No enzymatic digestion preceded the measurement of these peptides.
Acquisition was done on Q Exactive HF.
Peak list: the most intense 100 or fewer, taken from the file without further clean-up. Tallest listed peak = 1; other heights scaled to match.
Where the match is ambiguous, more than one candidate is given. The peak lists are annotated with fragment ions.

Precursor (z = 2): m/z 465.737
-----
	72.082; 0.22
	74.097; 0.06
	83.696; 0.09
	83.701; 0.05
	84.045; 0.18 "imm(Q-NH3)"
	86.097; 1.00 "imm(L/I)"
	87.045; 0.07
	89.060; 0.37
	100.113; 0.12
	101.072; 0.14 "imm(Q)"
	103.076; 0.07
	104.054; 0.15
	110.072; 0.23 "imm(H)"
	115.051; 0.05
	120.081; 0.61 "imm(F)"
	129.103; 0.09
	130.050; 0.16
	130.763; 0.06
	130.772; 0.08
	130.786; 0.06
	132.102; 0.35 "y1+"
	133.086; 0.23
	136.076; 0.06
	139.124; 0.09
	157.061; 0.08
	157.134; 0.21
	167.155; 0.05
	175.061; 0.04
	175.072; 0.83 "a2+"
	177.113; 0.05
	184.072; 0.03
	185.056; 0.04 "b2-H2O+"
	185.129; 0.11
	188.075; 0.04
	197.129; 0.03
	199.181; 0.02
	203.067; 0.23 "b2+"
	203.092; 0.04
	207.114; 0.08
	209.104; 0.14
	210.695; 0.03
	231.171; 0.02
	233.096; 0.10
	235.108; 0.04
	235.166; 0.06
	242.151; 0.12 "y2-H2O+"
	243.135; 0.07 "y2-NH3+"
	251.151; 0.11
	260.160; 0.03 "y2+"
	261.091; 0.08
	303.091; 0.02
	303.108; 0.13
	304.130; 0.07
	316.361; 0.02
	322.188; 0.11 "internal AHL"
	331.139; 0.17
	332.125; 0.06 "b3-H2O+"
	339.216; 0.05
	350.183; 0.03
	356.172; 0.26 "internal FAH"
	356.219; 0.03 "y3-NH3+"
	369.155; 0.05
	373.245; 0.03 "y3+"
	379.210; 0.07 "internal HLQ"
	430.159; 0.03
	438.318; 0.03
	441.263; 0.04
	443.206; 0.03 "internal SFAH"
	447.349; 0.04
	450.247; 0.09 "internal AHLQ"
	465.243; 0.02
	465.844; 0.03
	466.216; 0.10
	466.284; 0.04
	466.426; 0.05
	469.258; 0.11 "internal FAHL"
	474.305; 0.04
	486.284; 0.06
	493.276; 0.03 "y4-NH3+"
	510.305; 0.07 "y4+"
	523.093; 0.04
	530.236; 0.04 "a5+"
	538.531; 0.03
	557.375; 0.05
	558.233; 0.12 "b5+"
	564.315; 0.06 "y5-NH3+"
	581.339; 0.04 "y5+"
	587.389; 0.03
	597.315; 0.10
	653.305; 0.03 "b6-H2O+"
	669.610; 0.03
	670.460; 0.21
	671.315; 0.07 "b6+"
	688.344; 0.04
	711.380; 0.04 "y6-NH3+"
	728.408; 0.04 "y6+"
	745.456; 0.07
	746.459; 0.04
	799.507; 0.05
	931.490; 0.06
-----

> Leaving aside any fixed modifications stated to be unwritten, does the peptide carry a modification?
The answer is no.

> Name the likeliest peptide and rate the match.
DSFAHLQL (99%)